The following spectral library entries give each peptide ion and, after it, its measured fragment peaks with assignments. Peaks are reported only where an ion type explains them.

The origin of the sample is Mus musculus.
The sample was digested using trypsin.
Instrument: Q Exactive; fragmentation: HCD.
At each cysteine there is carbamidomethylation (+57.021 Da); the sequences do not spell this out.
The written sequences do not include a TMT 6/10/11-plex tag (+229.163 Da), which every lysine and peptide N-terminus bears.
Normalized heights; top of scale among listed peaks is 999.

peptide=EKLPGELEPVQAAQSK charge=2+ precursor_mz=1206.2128
230.170;999 cleaved tag
325.188;78 internal PVQ
331.217;59 a1
359.212;85 b1
376.276;278 y1
463.308;331 y2
591.367;196 y3
662.403;233 y4
677.903;59 b8^2
688.476;271 a2
716.471;843 b2
726.431;137 b9^2
733.442;54 y5
801.559;344 a3
829.556;387 b3
861.498;47 y6
1057.619;357 y8
1112.669;84 b6
1225.758;53 b7
1354.797;79 b8
1582.859;164 y13
Confidence in the match: near certain, 99%